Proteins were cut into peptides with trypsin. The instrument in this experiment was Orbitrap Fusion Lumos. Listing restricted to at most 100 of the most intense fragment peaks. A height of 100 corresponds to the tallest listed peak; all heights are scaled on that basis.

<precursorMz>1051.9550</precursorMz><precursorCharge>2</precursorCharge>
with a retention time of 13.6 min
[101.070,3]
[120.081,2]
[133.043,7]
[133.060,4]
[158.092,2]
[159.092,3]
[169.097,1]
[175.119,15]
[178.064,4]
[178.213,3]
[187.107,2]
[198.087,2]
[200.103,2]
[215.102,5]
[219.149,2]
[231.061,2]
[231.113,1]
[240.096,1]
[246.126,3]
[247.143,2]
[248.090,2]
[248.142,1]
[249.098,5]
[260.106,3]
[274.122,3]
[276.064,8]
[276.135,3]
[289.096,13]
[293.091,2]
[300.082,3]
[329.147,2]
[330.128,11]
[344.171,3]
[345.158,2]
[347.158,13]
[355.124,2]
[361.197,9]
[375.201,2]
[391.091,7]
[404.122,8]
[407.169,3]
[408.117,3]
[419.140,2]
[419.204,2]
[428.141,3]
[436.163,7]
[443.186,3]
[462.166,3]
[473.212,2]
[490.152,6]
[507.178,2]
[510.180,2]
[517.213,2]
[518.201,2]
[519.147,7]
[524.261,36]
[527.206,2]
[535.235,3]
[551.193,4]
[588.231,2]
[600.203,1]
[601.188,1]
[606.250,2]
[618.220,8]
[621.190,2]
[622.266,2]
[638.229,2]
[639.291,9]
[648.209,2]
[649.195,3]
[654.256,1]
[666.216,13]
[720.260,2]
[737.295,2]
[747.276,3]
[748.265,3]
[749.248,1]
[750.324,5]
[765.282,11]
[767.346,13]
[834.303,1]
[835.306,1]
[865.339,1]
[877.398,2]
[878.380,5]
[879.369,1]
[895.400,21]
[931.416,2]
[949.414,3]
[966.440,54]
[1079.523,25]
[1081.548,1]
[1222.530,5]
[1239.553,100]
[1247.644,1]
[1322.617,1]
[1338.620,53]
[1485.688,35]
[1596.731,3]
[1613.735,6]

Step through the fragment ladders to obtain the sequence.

Precursor m/z = 1051.9550, charge = 2+, neutral mass = 2101.895 Da.

For the y series, read from the C-terminus and start from water plus a proton (19.018):
y1 175.119: +156.101 = R
y2 361.197: +186.078 = W
y3 524.261: +163.064 = Y
y4 639.291: +115.030 = D
y5 767.346: +128.055 = Q
y6 895.400: +128.054 = Q
y7 966.440: +71.040 = A
y8 1079.523: +113.083 = L/I
y9 1239.553: +160.030 = C(+57.02)
y10 1338.620: +99.067 = V
y11 1485.688: +147.068 = F
y12 1613.735: +128.047 = Q
Going from the last y ion to the whole peptide (MH+): 489.17 = a gap, not read here

b series | from N-terminus | start H+ (1.007):
b2 215.102: +214.095 = a gap consistent with D + V
b3 330.128: +115.026 = D
b4 490.152: +160.024 = C(+57.02)
b5 618.220: +128.068 = Q
b6 765.282: +147.062 = F

These singly charged ions give only part of the sequence: <gap 214.095>DC(cam)QFVC(cam)LAQQDYWR. Each L may be isoleucine.

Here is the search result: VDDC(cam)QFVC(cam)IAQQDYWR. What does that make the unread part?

214.095 = VD (calculated 214.095)
The peptide's calculated mass is 2101.899 Da.

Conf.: 99%
Peak labels: {"175.119": "y1", "361.197": "y2", "524.261": "y3", "639.291": "y4", "767.346": "y5", "895.400": "y6", "966.440": "y7", "1079.523": "y8", "1239.553": "y9", "1338.620": "y10", "1485.688": "y11", "1613.735": "y12", "215.102": "b2", "330.128": "b3", "490.152": "b4", "618.220": "b5", "765.282": "b6", "158.092": "y1-NH3", "344.171": "y2-NH3", "622.266": "y4-NH3", "750.324": "y5-NH3", "877.398": "y6-H2O", "878.380": "y6-NH3", "949.414": "y7-NH3", "1222.530": "y9-NH3", "1596.731": "y12-NH3", "600.203": "b5-H2O", "601.188": "b5-NH3", "747.276": "b6-H2O", "748.265": "b6-NH3", "187.107": "a2", "462.166": "a4", "737.295": "a6", "200.103": "AQ internal", "219.149": "FV-CO internal", "231.061": "DD internal", "246.126": "C(cam)I-CO internal", "247.143": "FV internal", "260.106": "VC(cam) internal", "274.122": "C(cam)I internal", "276.064": "DC(cam) internal", "276.135": "QF internal", "289.096": "C(cam)Q internal", "345.158": "C(cam)IA internal", "375.201": "QFV internal", "391.091": "DDC(cam) internal", "404.122": "DC(cam)Q internal", "436.163": "C(cam)QF internal", "443.186": "AQQD internal", "473.212": "C(cam)IAQ internal", "519.147": "DDC(cam)Q internal", "535.235": "C(cam)QFV internal", "551.193": "DC(cam)QF internal", "101.070": "Q immonium", "120.081": "F immonium", "133.043": "C(cam) immonium", "159.092": "W immonium"}